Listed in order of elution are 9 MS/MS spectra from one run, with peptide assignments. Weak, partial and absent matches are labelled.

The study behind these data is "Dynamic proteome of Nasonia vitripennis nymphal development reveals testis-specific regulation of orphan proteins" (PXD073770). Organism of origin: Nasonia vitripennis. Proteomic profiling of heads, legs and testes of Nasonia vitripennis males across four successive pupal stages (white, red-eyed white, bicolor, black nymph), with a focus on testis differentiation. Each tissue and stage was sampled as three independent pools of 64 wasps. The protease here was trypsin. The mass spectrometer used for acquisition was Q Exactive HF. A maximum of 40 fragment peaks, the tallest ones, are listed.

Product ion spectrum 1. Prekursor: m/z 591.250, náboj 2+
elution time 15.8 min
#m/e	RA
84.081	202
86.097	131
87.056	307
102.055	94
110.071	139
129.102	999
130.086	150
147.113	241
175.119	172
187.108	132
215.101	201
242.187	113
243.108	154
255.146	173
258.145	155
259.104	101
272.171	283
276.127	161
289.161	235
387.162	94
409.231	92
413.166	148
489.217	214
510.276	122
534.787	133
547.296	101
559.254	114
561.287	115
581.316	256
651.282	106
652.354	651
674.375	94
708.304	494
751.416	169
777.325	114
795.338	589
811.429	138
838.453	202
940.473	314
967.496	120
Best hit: GSNQSGGSW(diox)GGR, 85%
Cleavages seen: 6 of 11
From protein: RRM domain-containing protein (100123675, A0A7M7PZM6)
Protein's organism: Nasonia vitripennis
Marked peaks:
immonium N 87.056
y1 175.119
b3 259.104
y3 289.161
b4 387.162
y4-H2O 489.217
y6 651.282
y7 708.304
y8-H2O 777.325
y8 795.338

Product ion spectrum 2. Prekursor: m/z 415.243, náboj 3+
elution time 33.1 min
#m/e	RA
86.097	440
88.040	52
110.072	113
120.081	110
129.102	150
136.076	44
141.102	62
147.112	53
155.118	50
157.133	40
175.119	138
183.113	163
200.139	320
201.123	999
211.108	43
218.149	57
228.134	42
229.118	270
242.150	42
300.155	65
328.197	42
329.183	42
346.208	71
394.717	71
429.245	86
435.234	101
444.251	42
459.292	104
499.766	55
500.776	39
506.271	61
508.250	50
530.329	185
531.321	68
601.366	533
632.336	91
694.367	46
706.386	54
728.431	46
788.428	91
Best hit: IQAPNMKAIQK as its M+2 isotope, 20%; KASQLPSDLKR as its M+1 isotope, 10%
Marked peaks for the first candidate:
immonium L/I 86.097
y1-H2O 129.102
y1 147.112
b2 242.150
y4 459.292
y9^2 500.776
b5-H2O 506.271

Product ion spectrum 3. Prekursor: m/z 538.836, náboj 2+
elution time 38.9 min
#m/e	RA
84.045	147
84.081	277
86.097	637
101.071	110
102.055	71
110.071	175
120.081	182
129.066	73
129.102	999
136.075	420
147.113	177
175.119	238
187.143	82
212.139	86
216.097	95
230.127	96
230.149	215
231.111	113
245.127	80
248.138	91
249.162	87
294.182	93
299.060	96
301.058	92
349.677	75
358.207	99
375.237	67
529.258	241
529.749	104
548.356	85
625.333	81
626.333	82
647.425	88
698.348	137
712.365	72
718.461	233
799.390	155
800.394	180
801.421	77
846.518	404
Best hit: TKQAVIFLR as its M+1 isotope, 99%
Cleavages seen: 5 of 8
From protein: Large ribosomal subunit protein uL4 C-terminal domain-containing protein (100114585, A0A7M7G9F4)
Protein's organism: Nasonia vitripennis
Marked peaks:
immonium Q-NH3 84.045
immonium K-NH3 84.081
immonium L/I 86.097
immonium Q 101.071
immonium F 120.081
y1 175.119
b2-H2O 212.139
b2 230.149
b3 358.207
y4 548.356
y5 647.425
y6 718.461
y7 846.518

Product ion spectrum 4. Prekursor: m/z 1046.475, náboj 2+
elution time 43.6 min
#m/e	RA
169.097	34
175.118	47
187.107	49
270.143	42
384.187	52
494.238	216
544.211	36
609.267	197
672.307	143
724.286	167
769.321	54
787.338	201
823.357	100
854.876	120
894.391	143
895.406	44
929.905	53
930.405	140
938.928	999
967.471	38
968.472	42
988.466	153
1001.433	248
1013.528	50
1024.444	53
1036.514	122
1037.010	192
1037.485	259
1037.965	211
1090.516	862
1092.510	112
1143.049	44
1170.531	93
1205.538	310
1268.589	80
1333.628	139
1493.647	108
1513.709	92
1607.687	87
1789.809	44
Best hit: DVPATNC(cam)KDPVAVDDMTSR as its M+1 isotope, 99%
Cleavages seen: 14 of 18
Marked peaks:
internal-PA 169.097
y1 175.118
a2 187.107
internal-PAT 270.143
internal-PATN 384.187
y4 494.238
y5 609.267
internal-PATNC(cam)K 672.307
y6 724.286
y7 823.357
y15^2 854.876
y8 894.391
y17-NH3^2 930.405
y17^2 938.928
y18^2 988.466
b9 1001.433
y10 1090.516
y11 1205.538
b12 1268.589
y12 1333.628
y13 1493.647
y14 1607.687

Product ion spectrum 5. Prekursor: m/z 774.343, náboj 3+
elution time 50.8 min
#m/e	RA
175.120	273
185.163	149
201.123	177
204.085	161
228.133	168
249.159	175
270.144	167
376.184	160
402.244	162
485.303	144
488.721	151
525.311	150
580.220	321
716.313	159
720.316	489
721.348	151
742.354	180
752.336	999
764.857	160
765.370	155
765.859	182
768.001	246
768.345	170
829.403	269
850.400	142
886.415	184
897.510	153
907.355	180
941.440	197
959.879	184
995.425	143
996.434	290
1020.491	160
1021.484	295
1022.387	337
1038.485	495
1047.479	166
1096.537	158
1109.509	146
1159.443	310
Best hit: RSEDEVIM(ox)ALHDC(cam)DDDLNR as its M+2 isotope, 99%
Cleavages seen: 9 of 18
From protein: Protein lingerer (100118888, A0A7M7TD13)
Protein's organism: Nasonia vitripennis
Marked peaks:
y1 175.120
y3 402.244
b8^2 488.721
y9^2 580.220
b6 716.313
parent-CH4SO^3 752.336
parent-NH3^3 768.001
b7 829.403
y7 907.355
y8 1022.387
b9 1047.479
y9 1159.443

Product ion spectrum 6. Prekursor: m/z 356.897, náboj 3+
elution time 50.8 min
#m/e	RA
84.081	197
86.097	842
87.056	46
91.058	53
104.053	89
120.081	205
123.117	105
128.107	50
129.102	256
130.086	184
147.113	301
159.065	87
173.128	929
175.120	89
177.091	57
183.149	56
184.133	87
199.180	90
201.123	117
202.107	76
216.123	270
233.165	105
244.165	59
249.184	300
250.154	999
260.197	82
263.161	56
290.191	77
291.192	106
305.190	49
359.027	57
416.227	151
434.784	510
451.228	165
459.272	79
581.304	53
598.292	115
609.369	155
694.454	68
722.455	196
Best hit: SLPLREILK, 30%; LGVEPLLKAK as its M+1 isotope, 25%
Marked peaks for the first candidate:
immonium K-NH3 84.081
immonium L/I 86.097
y1-H2O 129.102
y1-NH3 130.086
y1 147.113
a2 173.128
b2 201.123
y2 260.197
y7^3 290.191
y7^2 434.784
internal-PLREI 609.369
internal-PLREIL 722.455

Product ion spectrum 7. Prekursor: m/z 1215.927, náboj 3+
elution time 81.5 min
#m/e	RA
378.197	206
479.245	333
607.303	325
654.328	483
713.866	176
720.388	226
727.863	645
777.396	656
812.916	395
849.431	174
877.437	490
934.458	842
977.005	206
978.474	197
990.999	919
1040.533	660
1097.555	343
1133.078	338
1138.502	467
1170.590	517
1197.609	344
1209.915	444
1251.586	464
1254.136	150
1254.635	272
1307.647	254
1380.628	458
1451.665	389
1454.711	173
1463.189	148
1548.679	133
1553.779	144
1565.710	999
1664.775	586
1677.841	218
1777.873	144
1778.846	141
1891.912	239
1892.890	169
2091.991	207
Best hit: SLGC(cam)RPIASLDHFVAENLVNAELC(cam)EEIQTGSSK as its M+1 isotope, 99%
Cleavages seen: 19 of 32
From protein: T-complex protein 1 subunit delta (100118805, A0A7M7G3I7)
Protein's organism: Nasonia vitripennis
Marked peaks:
y4 378.197
y5 479.245
y6 607.303
b12^2 654.328
y7 720.388
b13^2 727.863
b14^2 777.396
b15^2 812.916
y8 849.431
b16^2 877.437
b17^2 934.458
y9 978.474
b18^2 990.999
b19^2 1040.533
b20^2 1097.555
b21^2 1133.078
y10 1138.502
b11 1170.590
parent-NH3^3 1209.915
y11 1251.586
b23^2 1254.136
b23^2 13C 1254.635
b12 1307.647
y12 1380.628
y13 1451.665
b13 1454.711
b26^2 1463.189
y14-NH3 1548.679
b14 1553.779
y14 1565.710
y15 1664.775
y16 1777.873
y17 1891.912
y19 2091.991

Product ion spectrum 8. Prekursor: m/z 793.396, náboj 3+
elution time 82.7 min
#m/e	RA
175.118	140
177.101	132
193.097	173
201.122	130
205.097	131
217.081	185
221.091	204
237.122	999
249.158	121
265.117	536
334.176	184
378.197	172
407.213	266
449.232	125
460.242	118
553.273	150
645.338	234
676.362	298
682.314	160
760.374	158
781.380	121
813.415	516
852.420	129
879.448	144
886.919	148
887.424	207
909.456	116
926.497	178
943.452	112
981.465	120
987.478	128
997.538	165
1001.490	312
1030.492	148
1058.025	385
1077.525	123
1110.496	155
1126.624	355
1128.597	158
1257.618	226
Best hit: GFLSSLFGGSSKVEEAVESYQR as its M+1 isotope, 99%
Cleavages seen: 11 of 21
From protein: Soluble NSF attachment protein (A0A7M7QDW3)
Protein's organism: Nasonia vitripennis
Marked peaks:
y1 175.118
a2 177.101
b2 205.097
y4 553.273
y5 682.314
y6 781.380
y7 852.420
y16^2 886.919
y16^2 13C 887.424
y17^2 943.452
y8 981.465
y19^2 1030.492
y9 1110.496

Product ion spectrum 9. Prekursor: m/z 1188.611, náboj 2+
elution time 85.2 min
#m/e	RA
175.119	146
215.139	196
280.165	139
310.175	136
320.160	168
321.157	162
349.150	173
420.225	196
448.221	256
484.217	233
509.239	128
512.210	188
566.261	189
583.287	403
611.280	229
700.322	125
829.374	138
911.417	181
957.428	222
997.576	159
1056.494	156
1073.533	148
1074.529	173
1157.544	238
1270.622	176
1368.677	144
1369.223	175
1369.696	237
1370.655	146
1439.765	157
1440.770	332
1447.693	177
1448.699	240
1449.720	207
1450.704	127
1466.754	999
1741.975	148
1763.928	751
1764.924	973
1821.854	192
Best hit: VYGAGYPSLPVLTVQEFYDQK as its M+2 isotope, 99%
Cleavages seen: 11 of 20
From protein: Immunoglobulin-binding protein 1 (100123895, A0A7M7G8Z2)
Protein's organism: Nasonia vitripennis
Marked peaks:
internal-LT 215.139
b3 320.160
internal-YGAG 349.150
a5 420.225
b5 448.221
a6 583.287
b6 611.280
y5 700.322
y6 829.374
y7 957.428
y8 1056.494
y9 1157.544
y10 1270.622
y11 1369.696
y12-NH3 1449.720
y12 1466.754
y15 1763.928
y15 13C 1764.924